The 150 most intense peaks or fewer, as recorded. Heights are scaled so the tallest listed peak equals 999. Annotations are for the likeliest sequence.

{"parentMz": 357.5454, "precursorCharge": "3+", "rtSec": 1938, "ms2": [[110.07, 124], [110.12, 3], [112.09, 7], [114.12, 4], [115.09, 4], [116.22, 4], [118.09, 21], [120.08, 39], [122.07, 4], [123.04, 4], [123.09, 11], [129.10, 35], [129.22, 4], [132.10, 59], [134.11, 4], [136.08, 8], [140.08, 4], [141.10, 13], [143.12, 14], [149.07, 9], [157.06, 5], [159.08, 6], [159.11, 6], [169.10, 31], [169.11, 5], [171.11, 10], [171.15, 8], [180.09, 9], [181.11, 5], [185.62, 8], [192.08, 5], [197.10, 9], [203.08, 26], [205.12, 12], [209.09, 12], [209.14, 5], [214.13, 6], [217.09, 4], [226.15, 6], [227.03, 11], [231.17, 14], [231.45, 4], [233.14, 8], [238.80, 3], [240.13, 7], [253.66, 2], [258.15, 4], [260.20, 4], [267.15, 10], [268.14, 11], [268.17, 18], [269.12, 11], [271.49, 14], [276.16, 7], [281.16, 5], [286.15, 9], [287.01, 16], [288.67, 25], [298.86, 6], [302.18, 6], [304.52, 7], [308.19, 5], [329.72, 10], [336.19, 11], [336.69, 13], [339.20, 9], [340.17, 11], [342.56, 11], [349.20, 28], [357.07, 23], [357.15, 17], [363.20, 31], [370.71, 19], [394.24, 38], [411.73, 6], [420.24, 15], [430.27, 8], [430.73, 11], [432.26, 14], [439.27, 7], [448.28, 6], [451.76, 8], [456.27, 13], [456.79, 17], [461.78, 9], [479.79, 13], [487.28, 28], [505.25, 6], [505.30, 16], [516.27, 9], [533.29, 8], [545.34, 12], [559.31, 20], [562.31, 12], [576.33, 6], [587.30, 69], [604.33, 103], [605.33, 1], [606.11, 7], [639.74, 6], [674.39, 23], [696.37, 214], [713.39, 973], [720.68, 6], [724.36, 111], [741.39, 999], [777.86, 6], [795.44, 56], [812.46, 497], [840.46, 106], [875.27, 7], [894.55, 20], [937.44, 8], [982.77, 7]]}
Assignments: 132.10 (y1), 231.17 (y2), 214.13 (b2), 185.62 (b3(2+)), 533.29 (b4), 267.15 (b4(2+)), 604.33 (b5), 741.39 (b6), 840.46 (b7), 197.10 (b2-17), 516.27 (b4-17), 258.15 (b4-18(2+)), 587.30 (b5-17), 724.36 (b6-17), 411.73 (b7-18(2+)), 505.30 (a4), 576.33 (a5), 713.39 (a6), 812.46 (a7), 110.07 (imm H), 112.09 (imm R-17), 136.08 (imm Y), 605.33 (b5 13C)
Matches:
* GRRYAHVVL | 0.99
Modified residues: none
Molecular formula: C48H79N17O11
Precursor mass error: -0.1 ppm
Explained intensity: 71%
Cleavages seen: 7 of 8
Source protein: Small ribosomal subunit protein uS13 (RPS18, P62269)
Protein positions: 37-45
Taxon: Homo sapiens
Stretches of unproven order: G1-R2

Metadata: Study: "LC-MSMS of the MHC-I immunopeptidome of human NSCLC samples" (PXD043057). Species sampled: Homo sapiens. Experimental condition: material: lung tumor tissue; clinical group: non-small cell lung carcinoma; extract: MHC class I immunoprecipitation (W6/32), eluted peptides. Measurement was carried out with no protease digestion. Acquisition was done on orbitrap.